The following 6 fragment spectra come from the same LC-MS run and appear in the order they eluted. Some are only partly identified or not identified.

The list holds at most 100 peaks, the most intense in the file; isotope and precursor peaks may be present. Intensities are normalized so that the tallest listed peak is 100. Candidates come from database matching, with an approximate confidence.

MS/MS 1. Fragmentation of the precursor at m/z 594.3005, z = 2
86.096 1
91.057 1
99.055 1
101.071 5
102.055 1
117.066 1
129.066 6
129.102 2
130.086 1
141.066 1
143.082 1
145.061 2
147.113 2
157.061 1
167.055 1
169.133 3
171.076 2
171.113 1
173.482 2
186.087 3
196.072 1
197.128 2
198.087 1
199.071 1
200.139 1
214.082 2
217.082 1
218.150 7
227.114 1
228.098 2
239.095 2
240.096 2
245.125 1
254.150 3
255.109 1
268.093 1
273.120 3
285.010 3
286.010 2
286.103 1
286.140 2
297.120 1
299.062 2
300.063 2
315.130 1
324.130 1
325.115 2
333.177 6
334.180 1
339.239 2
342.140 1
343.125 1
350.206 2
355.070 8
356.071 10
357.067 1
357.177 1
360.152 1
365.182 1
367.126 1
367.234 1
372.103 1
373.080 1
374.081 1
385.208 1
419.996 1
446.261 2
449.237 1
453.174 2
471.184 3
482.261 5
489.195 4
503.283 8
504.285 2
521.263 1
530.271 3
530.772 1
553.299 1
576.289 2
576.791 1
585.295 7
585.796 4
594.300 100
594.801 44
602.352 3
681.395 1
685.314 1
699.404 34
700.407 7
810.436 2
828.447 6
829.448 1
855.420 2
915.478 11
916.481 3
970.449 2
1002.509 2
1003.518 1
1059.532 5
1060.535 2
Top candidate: no peptide assigned

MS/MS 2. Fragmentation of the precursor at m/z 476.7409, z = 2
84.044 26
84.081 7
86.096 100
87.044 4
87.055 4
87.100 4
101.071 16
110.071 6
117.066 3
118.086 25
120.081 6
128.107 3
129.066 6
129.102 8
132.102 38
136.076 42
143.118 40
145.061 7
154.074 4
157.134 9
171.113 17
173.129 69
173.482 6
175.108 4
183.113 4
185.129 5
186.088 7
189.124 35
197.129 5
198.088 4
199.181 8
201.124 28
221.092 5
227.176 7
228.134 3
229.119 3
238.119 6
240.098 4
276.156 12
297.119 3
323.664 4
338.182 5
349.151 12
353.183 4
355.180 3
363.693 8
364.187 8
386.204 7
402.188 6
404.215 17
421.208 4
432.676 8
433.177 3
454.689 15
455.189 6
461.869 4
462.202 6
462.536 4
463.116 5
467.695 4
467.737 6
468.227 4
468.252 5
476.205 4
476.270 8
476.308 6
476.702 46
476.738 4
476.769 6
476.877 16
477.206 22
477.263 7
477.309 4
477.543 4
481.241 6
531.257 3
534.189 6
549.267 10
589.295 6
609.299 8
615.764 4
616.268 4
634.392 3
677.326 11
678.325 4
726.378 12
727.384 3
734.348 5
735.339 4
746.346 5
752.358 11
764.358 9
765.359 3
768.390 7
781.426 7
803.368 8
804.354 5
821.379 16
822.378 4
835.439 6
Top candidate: TVFGGSAGGSI
P(correct): 0.85
PTMs: none; Molecular formula: C41H65N11O15; Bonds covered: 5 of 10; Taxon: Homo sapiens
Ions assigned: 86.10 [Imm-L/I] | 87.10 [Imm-L/I iso1] | 120.08 [Imm-F] | 132.10 [y1] | 173.13 [a2] | 183.11 [b2-H2O] | 186.09 [internal-AGG] | 201.12 [b2] | 276.16 [y3] | 349.15 [internal-FGGS] | 386.20 [y5-H2O] | 404.22 [y5] | 467.74 [prec-H2O^2] | 468.23 [prec-NH3^2] | 476.74 [prec^2] | 531.26 [b6-H2O] | 549.27 [b6] | 677.33 [b8] | 678.33 [b8 iso1] | 734.35 [b9] | 752.36 [y9] | 803.37 [b10-H2O] | 821.38 [b10] | 822.38 [b10 iso1]

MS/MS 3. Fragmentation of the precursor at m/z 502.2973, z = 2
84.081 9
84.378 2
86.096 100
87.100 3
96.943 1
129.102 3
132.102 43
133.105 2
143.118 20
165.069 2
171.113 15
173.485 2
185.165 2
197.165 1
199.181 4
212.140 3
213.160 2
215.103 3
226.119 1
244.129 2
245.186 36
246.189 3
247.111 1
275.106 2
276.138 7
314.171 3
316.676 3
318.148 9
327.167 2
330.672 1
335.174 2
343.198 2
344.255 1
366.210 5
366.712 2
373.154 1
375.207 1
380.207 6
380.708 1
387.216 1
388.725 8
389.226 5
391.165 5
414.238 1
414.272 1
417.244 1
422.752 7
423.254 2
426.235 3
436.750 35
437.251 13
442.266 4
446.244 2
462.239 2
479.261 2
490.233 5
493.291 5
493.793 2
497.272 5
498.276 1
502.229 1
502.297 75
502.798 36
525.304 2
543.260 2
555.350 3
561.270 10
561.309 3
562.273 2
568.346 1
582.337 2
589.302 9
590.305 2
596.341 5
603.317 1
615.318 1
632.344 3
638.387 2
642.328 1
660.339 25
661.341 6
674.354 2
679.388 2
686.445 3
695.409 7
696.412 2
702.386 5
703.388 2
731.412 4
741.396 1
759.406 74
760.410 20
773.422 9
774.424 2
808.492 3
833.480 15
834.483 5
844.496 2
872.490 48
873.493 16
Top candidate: AVM[Oxidation]KDVVLI
P(correct): 0.95
PTMs: oxidation on M3; Molecular formula: C45H82N10O13S; Bonds covered: 7 of 8; Taxon: Homo sapiens
Ions assigned: 84.08 [Imm-K-NH3] | 86.10 [Imm-L/I] | 87.10 [Imm-L/I iso1] | 132.10 [y1] | 133.11 [y1 iso1] | 143.12 [a2] | 171.11 [b2] | 185.17 [internal-VL-CO] | 213.16 [internal-VL] | 215.10 [internal-DV] | 244.13 [internal-KD] | 245.19 [y2] | 246.19 [y2 iso1] | 247.11 [internal-VM[Oxidation]] | 276.14 [internal-M[Oxidation]K] | 314.17 [internal-DVV] | 318.15 [b3] | 330.67 [b6^2] | 343.20 [internal-KDV] | 344.26 [y3] | 375.21 [internal-VM[Oxidation]K] | 380.21 [b7^2] | 380.71 [b7^2 iso1] | 391.17 [internal-M[Oxidation]KD] | 417.24 [y7^2] | 436.75 [b8^2] | 437.25 [b8^2 iso1] | 442.27 [internal-KDVV] | 446.24 [b4] | 490.23 [internal-VM[Oxidation]KD] | 493.29 [prec-H2O^2] | 493.79 [prec-H2O^2 iso1] | 497.27 [b5-CH4SO] | 498.28 [b5-CH4SO iso1] | 502.30 [prec^2] | 502.80 [prec^2 iso1] | 543.26 [b5-H2O] | 561.27 [b5] | 562.27 [b5 iso1] | 596.34 [b6-CH4SO] | 632.34 [a6] | 642.33 [b6-H2O] | 660.34 [b6] | 661.34 [b6 iso1] | 686.45 [y6] | 695.41 [b7-CH4SO] | 696.41 [b7-CH4SO iso1] | 731.41 [a7] | 741.40 [b7-H2O] | 759.41 [b7] | 760.41 [b7 iso1] | 808.49 [b8-CH4SO] | 833.48 [y7] | 834.48 [y7 iso1] | 844.50 [a8] | 872.49 [b8] | 873.49 [b8 iso1]

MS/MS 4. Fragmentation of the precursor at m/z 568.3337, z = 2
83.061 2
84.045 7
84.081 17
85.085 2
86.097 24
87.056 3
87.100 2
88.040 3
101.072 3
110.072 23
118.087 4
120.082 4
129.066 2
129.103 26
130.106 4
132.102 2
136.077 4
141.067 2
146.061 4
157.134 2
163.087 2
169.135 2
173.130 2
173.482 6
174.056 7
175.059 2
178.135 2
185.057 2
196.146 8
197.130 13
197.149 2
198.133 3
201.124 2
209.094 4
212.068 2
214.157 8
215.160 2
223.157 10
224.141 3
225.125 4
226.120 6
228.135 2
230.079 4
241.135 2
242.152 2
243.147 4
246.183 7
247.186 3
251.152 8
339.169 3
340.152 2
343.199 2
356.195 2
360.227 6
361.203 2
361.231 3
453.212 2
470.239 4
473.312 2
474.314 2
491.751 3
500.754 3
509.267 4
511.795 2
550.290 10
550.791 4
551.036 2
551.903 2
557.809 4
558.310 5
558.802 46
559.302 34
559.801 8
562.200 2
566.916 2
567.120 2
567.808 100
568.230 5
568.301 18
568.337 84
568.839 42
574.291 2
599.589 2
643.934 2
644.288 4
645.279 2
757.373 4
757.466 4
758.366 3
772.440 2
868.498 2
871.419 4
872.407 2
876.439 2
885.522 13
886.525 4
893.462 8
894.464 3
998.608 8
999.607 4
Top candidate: HLQNLIREL
P(correct): 0.80
Ions assigned: 84.05 [Imm-E-H2O] | 86.10 [Imm-L/I] | 87.06 [Imm-N] | 87.10 [Imm-L/I iso1] | 101.07 [Imm-Q] | 110.07 [Imm-H] | 132.10 [y1] | 223.16 [a2] | 251.15 [b2] | 356.20 [internal-LQN] | 361.20 [b3-H2O] | 568.34 [prec^2] | 568.84 [prec^2 iso1] | 757.47 [y6] | 868.50 [y7-NH3] | 885.52 [y7] | 886.53 [y7 iso1] | 998.61 [y8] | 999.61 [y8 iso1]

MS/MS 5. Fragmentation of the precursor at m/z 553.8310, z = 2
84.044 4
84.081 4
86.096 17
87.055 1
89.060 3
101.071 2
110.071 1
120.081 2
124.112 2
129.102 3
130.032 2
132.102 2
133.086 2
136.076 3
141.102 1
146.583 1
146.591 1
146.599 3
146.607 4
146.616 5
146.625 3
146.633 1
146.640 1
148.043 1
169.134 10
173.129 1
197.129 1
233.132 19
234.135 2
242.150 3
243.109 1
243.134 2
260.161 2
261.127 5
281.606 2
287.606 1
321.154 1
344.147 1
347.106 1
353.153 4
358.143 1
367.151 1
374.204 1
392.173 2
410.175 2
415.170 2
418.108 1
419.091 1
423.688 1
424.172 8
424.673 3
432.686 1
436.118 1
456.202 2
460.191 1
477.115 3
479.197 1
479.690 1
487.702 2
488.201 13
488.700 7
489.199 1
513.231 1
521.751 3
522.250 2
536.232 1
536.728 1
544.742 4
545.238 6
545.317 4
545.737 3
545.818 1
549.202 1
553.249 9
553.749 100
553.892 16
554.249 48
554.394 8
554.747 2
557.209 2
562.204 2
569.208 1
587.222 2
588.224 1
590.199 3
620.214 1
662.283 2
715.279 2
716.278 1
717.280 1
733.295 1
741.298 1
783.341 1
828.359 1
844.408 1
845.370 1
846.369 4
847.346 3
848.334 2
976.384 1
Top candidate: no confident match

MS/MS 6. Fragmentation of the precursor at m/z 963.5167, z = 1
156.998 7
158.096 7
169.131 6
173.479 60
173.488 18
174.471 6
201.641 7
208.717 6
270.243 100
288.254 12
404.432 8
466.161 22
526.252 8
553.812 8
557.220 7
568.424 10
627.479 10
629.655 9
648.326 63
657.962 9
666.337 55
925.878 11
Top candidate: LTTGFQPSL
P(correct): 0.40
Ions assigned: 648.33 [b6]

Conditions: Taxon: Homo sapiens. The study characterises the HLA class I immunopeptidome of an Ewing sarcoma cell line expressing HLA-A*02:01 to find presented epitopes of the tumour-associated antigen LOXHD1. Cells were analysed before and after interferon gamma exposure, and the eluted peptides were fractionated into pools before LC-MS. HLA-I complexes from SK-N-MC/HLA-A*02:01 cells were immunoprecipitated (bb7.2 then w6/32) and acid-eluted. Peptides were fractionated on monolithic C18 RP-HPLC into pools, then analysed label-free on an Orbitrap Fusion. Sample conditions: run type: fraction series; strain: SK-N-MC expressing HLA-A*02:01; material: cells; health: Ewing sarcoma; treatment: interferon gamma; dose: 100 IU/mL; time: 24 h; extract: HLA class I peptides (bb7.2 immunoprecipitation); fraction: 5. Prep note: protease digestion skipped. Fragment spectra were generated by HCD and measured on Orbitrap Fusion.